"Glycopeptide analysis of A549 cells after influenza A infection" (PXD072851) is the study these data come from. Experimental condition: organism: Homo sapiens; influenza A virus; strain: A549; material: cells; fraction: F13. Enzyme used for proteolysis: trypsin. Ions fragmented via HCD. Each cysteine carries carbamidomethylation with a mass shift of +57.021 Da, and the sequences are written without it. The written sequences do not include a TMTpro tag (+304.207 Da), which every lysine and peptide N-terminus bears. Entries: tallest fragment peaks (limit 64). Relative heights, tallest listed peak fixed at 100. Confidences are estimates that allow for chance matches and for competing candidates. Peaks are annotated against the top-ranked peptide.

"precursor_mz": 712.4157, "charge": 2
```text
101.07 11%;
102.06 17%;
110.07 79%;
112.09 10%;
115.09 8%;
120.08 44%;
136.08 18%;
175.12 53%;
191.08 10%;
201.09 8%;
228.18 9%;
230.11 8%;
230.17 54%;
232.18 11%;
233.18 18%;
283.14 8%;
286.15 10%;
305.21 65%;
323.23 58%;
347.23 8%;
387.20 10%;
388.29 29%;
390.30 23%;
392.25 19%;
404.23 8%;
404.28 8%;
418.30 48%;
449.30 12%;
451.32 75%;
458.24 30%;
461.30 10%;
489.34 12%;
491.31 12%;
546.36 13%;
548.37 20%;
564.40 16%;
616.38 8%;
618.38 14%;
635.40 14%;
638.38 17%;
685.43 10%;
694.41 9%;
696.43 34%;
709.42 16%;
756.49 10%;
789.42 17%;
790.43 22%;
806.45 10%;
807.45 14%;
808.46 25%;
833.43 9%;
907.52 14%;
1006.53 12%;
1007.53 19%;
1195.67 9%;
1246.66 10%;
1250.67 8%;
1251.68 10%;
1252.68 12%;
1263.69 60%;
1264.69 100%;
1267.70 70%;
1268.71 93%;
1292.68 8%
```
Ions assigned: 101.07: imm. Q, 102.06: imm. E, 112.09: imm. R-NH3, 175.12: y1, 286.15: y2-NH3, 305.21: tag ion, 387.20: y3-NH3, 390.30: a1, 404.23: y3, 418.30: b1, 489.34: b2, 616.38: y5, 618.38: b3, 789.42: y6-NH3, 806.45: y6, 808.46: b4, 907.52: b5, 1006.53: y8
Likeliest peptide: LAEW[Trp->Kynurenin]VLTQR
How sure: high
Also possible: none
PTMs: oxidation to kynurenine on W4; Formula: C58[13C]7H107N15[15N]2O18; Bond coverage: 7 of 8; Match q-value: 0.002; Source protein: Pogo transposable element with ZNF domain (POGZ, Q7Z3K3); Position in protein: 1031-1039; Taxon: Homo sapiens; Order not shown by the fragments: T7-Q8